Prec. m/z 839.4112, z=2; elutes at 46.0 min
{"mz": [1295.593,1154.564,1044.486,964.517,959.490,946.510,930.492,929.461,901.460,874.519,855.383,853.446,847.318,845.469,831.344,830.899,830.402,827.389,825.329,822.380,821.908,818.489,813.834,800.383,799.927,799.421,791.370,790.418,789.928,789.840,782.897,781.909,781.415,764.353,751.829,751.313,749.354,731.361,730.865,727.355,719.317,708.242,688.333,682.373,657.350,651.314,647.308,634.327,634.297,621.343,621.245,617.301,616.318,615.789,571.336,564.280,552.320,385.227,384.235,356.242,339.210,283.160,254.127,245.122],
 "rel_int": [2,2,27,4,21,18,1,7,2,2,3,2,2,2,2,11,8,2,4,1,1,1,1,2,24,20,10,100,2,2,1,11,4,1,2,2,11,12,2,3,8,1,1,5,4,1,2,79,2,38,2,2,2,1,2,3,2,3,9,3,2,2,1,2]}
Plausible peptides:
#1 RGGIPAS[Phospho]PIDPFQSR (90%)
Theoretical neutral mass: 1676.8036 Da
Cleavages seen: 5 of 14
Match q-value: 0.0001
Residues the ladder does not order: R1-I4, P5-A6, P8-I9, P11-R15
Annotation:
  634.327 y5
  749.354 y6 +D
  959.490 y8 +PI
  384.235 b4
  552.320 b6 +PA
  719.317 b7 +S[Phospho]
  929.461 b9 +PI
  1044.486 b10 +D
  245.122 y2-NH3
  616.318 y5-H2O
  617.301 y5-NH3
  254.127 b3-NH3
  621.343 b7-H3PO4
  946.510 b10-H3PO4
  901.460 a9
  790.418 prec-H3PO4^2+
  830.402 prec-H2O^2+
  830.899 prec-NH3^2+

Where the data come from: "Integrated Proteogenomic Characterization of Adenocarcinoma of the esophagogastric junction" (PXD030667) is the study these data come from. The sample originates from Homo sapiens. Digestion protease: trypsin. The measurements were made on autoflex.